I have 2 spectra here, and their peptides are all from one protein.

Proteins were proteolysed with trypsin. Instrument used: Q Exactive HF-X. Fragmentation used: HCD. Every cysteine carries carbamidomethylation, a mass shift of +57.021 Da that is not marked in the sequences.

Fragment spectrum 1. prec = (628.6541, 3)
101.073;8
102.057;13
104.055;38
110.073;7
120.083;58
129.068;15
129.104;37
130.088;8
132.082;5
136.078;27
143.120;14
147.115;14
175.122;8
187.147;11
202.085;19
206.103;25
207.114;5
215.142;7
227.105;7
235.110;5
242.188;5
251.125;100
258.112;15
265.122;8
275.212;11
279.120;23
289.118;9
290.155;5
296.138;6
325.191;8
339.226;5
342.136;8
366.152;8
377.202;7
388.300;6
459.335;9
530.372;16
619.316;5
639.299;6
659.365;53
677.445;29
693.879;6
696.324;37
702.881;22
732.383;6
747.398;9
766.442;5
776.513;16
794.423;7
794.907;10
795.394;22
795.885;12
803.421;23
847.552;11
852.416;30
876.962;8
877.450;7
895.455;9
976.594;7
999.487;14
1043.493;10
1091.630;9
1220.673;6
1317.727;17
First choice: MFSNSPEDEAVFAALKK
Estimated confidence: 99%
Fragment matches:
101.073;8 [unassigned]
102.057;13 [imm E]
104.055;38 [imm M]
110.073;7 [unassigned]
120.083;58 [imm F]
129.068;15 [unassigned]
129.104;37 [y1-H2O]
130.088;8 [y1-NH3]
132.082;5 [unassigned]
136.078;27 [unassigned]
143.120;14 [unassigned]
147.115;14 [y1]
175.122;8 [unassigned]
187.147;11 [unassigned]
202.085;19 [int. SN]
206.103;25 [unassigned]
207.114;5 [int. FS-CO]
215.142;7 [unassigned]
227.105;7 [int. PE]
235.110;5 [int. FS]
242.188;5 [int. LK]
251.125;100 [a2]
258.112;15 [unassigned]
265.122;8 [unassigned]
275.212;11 [y2]
279.120;23 [b2]
289.118;9 [int. SNS]
290.155;5 [int. FAA]
296.138;6 [unassigned]
325.191;8 [unassigned]
339.226;5 [y6^2+]
342.136;8 [int. PED]
366.152;8 [b3]
377.202;7 [unassigned]
388.300;6 [y3]
459.335;9 [y4]
530.372;16 [y5]
619.316;5 [unassigned]
639.299;6 [unassigned]
659.365;53 [y12^2+]
677.445;29 [y6]
693.879;6 [y13-H2O^2+]
696.324;37 [unassigned]
702.881;22 [y13^2+]
732.383;6 [unassigned]
747.398;9 [unassigned]
766.442;5 [unassigned]
776.513;16 [y7]
794.423;7 [y15-H2O^2+]
794.907;10 [y15-NH3^2+]
795.394;22 [unassigned]
795.885;12 [unassigned]
803.421;23 [y15^2+]
847.552;11 [y8]
852.416;30 [unassigned]
876.962;8 [y16^2+]
877.450;7 [unassigned]
895.455;9 [unassigned]
976.594;7 [y9]
999.487;14 [unassigned]
1043.493;10 [unassigned]
1091.630;9 [y10]
1220.673;6 [y11]
1317.727;17 [y12]
Probably co-isolated: GAEFGVGFDMAR (2+, m/z 628.80): b2 129.07, y1 175.12, b3 258.11, y3 377.20, y5 639.30, y6 696.32, y7 795.39, y8 852.42, y9 999.49

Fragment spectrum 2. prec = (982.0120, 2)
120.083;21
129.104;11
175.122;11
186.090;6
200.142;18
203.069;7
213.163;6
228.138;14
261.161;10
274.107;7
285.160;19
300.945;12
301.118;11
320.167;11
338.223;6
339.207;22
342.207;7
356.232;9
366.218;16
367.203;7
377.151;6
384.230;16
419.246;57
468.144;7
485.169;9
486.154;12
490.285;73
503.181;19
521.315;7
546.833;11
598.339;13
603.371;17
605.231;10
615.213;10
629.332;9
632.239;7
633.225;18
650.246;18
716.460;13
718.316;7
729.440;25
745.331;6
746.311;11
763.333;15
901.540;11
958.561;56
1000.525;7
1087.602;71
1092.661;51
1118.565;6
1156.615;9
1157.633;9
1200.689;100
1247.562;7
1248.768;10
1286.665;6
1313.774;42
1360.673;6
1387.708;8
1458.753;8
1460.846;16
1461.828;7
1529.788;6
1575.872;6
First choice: SDANDFIIEGNALIAPFR
Estimated confidence: 99%
Fragment matches:
120.083;21 [imm F]
129.104;11 [unassigned]
175.122;11 [y1]
186.090;6 [int. AN]
200.142;18 [unassigned]
203.069;7 [b2]
213.163;6 [unassigned]
228.138;14 [unassigned]
261.161;10 [int. FI]
274.107;7 [b3]
285.160;19 [unassigned]
300.945;12 [unassigned]
301.118;11 [int. DAN]
320.167;11 [unassigned]
338.223;6 [unassigned]
339.207;22 [unassigned]
342.207;7 [unassigned]
356.232;9 [unassigned]
366.218;16 [unassigned]
367.203;7 [unassigned]
377.151;6 [int. NDF]
384.230;16 [unassigned]
419.246;57 [y3]
468.144;7 [unassigned]
485.169;9 [b5-H2O]
486.154;12 [b5-NH3]
490.285;73 [y4]
503.181;19 [b5]
521.315;7 [unassigned]
546.833;11 [unassigned]
598.339;13 [unassigned]
603.371;17 [y5]
605.231;10 [unassigned]
615.213;10 [unassigned]
629.332;9 [unassigned]
632.239;7 [b6-H2O]
633.225;18 [b6-NH3]
650.246;18 [b6]
716.460;13 [y6]
718.316;7 [unassigned]
729.440;25 [unassigned]
745.331;6 [b7-H2O]
746.311;11 [b7-NH3]
763.333;15 [b7]
901.540;11 [y8]
958.561;56 [y9]
1000.525;7 [unassigned]
1087.602;71 [y10]
1092.661;51 [unassigned]
1118.565;6 [unassigned]
1156.615;9 [unassigned]
1157.633;9 [unassigned]
1200.689;100 [y11]
1247.562;7 [b12]
1248.768;10 [unassigned]
1286.665;6 [unassigned]
1313.774;42 [y12]
1360.673;6 [unassigned]
1387.708;8 [unassigned]
1458.753;8 [unassigned]
1460.846;16 [y13]
1461.828;7 [unassigned]
1529.788;6 [unassigned]
1575.872;6 [y14]

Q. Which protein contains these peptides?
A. DNA polymerase III PolC-type (polC, A0AAW9JNV0, Carnobacterium maltaromaticum).

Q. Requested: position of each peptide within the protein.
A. MFSNSPEDEAVFAALKK (282-298), SDANDFIIEGNALIAPFR (1369-1386).

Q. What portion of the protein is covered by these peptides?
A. Covered residues: 35/1449 (2%).